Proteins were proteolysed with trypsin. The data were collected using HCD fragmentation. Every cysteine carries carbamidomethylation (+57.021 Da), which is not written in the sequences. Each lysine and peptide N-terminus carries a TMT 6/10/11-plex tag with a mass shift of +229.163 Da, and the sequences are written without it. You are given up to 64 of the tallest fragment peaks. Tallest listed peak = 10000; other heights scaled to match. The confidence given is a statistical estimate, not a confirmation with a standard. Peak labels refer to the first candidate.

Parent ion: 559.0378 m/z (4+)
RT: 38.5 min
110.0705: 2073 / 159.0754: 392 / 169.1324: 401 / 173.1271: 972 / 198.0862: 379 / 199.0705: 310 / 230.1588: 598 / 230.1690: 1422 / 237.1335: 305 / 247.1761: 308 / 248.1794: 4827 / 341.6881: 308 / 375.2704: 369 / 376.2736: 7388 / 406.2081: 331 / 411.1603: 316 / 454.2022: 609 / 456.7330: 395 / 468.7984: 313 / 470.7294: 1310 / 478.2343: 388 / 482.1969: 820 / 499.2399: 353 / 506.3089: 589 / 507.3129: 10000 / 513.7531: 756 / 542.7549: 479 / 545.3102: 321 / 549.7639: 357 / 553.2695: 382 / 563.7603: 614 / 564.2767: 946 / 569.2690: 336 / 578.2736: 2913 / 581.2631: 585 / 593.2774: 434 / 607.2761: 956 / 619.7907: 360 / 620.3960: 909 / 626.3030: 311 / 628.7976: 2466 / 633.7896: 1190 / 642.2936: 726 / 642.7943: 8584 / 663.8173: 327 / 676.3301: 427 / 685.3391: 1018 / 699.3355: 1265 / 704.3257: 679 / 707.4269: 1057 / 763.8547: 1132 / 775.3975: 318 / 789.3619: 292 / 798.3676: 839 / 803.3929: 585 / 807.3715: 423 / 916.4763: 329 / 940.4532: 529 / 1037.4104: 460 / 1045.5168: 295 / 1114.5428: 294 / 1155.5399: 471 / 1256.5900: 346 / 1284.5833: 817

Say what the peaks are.
ion	m/z
y1 +K	376.2736
y2 +M	507.3129
y3 +L	620.3960
y4 +S	707.4269
b8 2+	513.7531
b9 +E	1155.5399
b9 2+	578.2736
b10 +E	1284.5833
b10 2+	642.7943
b11 2+ +I	699.3355
b12 2+ +E	763.8547
b13 2+ +S	807.3715
b9-H2O 2+	569.2690
b10-H2O 2+	633.7896
b13-H2O 2+	798.3676
a10	1256.5900
int HV	237.1335
int SGEH	411.1603
immonium H	110.0705
cleaved tag	230.1690

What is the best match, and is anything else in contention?
ASGEHVTDEEIESLMK [99%]

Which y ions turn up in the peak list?
y1, y2, y3 and y4.